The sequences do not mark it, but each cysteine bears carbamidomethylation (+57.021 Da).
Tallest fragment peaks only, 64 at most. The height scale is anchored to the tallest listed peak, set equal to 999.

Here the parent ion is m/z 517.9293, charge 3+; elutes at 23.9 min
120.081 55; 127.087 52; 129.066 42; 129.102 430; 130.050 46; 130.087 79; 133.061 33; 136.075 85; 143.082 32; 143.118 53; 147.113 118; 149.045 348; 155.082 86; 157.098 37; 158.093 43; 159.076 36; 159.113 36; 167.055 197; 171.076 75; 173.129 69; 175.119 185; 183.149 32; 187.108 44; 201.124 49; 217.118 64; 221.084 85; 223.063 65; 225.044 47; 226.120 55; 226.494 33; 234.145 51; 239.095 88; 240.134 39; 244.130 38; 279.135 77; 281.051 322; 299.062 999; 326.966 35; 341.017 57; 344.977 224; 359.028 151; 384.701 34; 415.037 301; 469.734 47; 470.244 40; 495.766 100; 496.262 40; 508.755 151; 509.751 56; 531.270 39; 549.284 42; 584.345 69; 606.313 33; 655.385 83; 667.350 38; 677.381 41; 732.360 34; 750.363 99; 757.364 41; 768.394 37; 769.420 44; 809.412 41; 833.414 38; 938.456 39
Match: KADIGVAM(ox)GSGTDVSK (0.90)
Molecular formula: C63H110N18O25S
Monoisotopic mass: 1550.7610 Da
Precursor mass error: +3.2 ppm
Backbone bonds with an ion: 7 of 15
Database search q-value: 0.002
Observed mass: 1550.766 Da
Stretches of unproven order: K1-V6, G9-S10, T12-V14
Fragment matches:
y1 +K 147.11
y2 +S 234.15
y5 +TDV 549.28
y6 +G 606.31
y8 +GS 750.36
b6 584.35
b7 +A 655.39
y1-H2O 129.10
y1-NH3 130.09
y2-NH3 217.12
y5-H2O 531.27
y8-H2O 732.36

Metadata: Sample origin: Sporothrix sp. The protease used was trypsin. Fragmentation: HCD; instrument: Orbitrap Exploris 480.